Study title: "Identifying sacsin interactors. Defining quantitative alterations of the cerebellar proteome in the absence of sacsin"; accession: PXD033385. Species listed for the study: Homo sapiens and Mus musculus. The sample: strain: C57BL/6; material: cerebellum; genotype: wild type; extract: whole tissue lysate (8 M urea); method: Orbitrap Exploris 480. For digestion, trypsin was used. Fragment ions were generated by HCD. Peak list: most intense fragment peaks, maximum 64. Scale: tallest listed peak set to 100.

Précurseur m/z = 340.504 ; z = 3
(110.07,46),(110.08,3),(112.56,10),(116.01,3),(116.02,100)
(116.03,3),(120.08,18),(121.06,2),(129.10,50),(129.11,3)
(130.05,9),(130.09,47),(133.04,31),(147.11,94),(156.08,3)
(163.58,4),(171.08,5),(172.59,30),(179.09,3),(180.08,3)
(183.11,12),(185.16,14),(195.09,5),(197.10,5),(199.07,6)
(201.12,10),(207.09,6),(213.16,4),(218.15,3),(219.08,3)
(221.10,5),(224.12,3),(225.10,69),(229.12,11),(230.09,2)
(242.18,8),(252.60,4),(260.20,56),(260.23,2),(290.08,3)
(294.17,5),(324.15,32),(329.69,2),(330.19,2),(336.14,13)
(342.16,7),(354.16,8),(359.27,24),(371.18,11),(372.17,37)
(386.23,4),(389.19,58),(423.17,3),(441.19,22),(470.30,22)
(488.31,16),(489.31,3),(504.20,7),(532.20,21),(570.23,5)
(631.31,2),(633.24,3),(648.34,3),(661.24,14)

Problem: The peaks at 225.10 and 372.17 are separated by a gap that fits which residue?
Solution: Here the gap is 147.07, a match for phenylalanine (F) with its residue mass of 147.07.

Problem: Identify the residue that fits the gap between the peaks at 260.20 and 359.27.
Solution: The difference is 99.07, which corresponds to valine (V), residue mass 99.07.

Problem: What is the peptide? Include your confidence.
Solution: HSFC(cam)EVLK, probability 99%

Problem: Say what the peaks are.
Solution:
147.11  y1
260.20  y2
359.27  y3
488.31  y4
648.34  y5
225.10  b2
372.17  b3
532.20  b4
661.24  b5
129.10  y1-H2O
130.09  y1-NH3
242.18  y2-H2O
470.30  y4-H2O
631.31  y5-NH3
207.09  b2-H2O
354.16  b3-H2O
197.10  a2
504.20  a4
185.16  internal-VL-CO
201.12  internal-EV-CO
213.16  internal-VL
229.12  internal-EV
290.08  internal-C(cam)E
110.07  imm(H)
120.08  imm(F)
133.04  imm(C(cam))